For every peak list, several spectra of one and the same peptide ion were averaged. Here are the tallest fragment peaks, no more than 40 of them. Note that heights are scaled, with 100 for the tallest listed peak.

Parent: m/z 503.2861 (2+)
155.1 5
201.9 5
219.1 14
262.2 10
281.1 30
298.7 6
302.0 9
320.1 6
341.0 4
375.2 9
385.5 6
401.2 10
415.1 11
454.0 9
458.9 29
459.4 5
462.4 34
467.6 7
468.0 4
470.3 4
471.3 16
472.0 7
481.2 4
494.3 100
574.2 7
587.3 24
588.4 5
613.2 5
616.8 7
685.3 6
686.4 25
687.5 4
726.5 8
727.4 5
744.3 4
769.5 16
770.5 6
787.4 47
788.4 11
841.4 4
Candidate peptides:
  AM[Oxidation]TVVLLDK [almost certain]
Mods: oxidation on M2; Intensity explained: 67%; Backbone bonds with an ion: 5 of 8; Taxon: Schizosaccharomyces pombe
Marked peaks: 219.1 [b2], 262.2 [y2], 302.0 [b3-H2O], 320.1 [b3], 375.2 [y3], 401.2 [b4-H2O], 458.9 [y8-H2O(2+)], 470.3 [y4-H2O], 471.3 [y4-NH3], 494.3 [p-H2O(2+)], 587.3 [y5], 588.4 [y5 13C], 686.4 [y6], 687.5 [y6 13C], 726.5 [b7-H2O], 744.3 [b7], 769.5 [y7-H2O], 787.4 [y7], 788.4 [y7 13C], 841.4 [b8-H2O]

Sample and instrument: The analysed material came from Schizosaccharomyces pombe. The peptide ions were fragmented by CID. MS2 resolution: low (0.5 m/z tolerance).